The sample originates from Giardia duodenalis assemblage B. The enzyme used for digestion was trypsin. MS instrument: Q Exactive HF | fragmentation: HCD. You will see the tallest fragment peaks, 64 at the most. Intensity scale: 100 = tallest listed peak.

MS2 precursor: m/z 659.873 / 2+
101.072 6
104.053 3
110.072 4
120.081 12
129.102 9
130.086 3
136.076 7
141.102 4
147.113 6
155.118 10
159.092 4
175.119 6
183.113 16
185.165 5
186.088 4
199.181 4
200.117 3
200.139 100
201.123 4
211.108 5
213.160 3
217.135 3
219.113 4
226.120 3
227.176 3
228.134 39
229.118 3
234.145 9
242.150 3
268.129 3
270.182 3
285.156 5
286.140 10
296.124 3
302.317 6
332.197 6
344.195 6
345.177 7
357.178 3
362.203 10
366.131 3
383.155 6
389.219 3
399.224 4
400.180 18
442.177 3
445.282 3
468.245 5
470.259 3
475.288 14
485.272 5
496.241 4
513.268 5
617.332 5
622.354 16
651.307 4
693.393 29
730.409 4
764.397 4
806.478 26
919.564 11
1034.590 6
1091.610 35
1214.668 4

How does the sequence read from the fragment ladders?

The precursor's neutral mass is 1317.731 Da, given m/z 659.873 and charge 2+.

y series (read from the C-terminus; start 19.018, water plus a proton):
y1 147.113: +128.095 = K
y2 234.145: +87.032 = S
y3 362.203: +128.058 = Q
y4 475.288: +113.085 = L/I
y5 622.354: +147.066 = F
y6 693.393: +71.039 = A
y7 806.478: +113.085 = L/I
y8 919.564: +113.086 = L/I
y9 1034.590: +115.026 = D
y10 1091.610: +57.020 = G
From the last y ion up to MH+: 227.13 = possibly A + R, or L/I + N, or Q + V (order not shown)

b series read N-terminus first; origin at a proton (1.007):
b2 228.134: +227.127 = possibly A + R, or L/I + N, or Q + V (order not shown)
b3 285.156: +57.022 = G
b4 400.180: +115.024 = D
b5 513.268: +113.088 = L/I

What the steps support is [gap 227.127]GDLLAFLQSK; they leave the rest open. Read L as L or I.

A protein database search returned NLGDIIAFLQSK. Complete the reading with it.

NL weighs 227.127, for the gap of 227.127.
Its calculated mass is 1317.729 Da, and the precursor gives 1317.731.

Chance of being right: 99%
What each peak is:
101.07,imm Q
120.08,imm F
129.10,y1-H2O
130.09,y1-NH3
147.11,y1
199.18,internal-II-CO
200.14,a2
201.12,internal-DI-CO
211.11,b2-NH3
219.11,internal-AF
227.18,internal-II
228.13,b2
229.12,internal-DI
234.15,y2
242.15,internal-LQ
268.13,b3-NH3
285.16,b3
286.14,internal-LGD
332.20,internal-IAF
344.20,y3-H2O
345.18,y3-NH3
362.20,y3
383.16,b4-NH3
389.22,internal-FLQ
399.22,internal-LGDI
400.18,b4
445.28,internal-IIAF
475.29,y4
485.27,a5
496.24,b5-NH3
513.27,b5
622.35,y5
693.39,y6
806.48,y7
919.56,y8
1034.59,y9
1091.61,y10